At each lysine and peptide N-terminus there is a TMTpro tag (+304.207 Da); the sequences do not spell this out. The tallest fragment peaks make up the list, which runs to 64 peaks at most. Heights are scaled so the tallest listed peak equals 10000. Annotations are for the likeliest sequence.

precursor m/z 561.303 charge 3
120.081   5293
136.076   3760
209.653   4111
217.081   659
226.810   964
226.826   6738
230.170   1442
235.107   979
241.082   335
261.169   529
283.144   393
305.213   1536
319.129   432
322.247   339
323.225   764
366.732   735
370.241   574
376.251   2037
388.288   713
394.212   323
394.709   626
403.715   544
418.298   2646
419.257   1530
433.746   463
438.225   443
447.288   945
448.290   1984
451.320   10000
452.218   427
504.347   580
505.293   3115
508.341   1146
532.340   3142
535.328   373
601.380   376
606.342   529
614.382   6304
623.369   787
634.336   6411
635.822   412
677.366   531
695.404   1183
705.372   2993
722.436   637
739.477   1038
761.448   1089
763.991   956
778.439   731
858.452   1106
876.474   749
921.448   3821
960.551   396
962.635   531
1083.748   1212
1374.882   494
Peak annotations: {"y1": 451.320, "y2": 614.382, "y3": 761.448, "y4": 876.474, "b1": 376.251, "b2": 505.293, "b3": 634.336, "b4": 705.372, "b6": 921.448, "a3": 606.342, "int. TD": 217.081, "imm F": 120.081, "imm Y": 136.076, "tag ion": 305.213}
Top hit: AEEATDFYK (near certain)
Mods: only the fixed ones; Monoisotopic mass: 1680.8856 Da; Explained intensity: 52%; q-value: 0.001; Source protein: Penicillin-binding protein 1A (mrcA, Q6MRC8); Position in protein: 885-893; Organism: Bdellovibrio bacteriovorus

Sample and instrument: The sample under study is from Bdellovibrio bacteriovorus HD100. Sample details: strain: HD100 and K-12 MG1655; material: cell pellet; genotype: wild type; medium: Ca/HEPES buffer. Enzyme: trypsin. The peptides were measured on Orbitrap Fusion Lumos.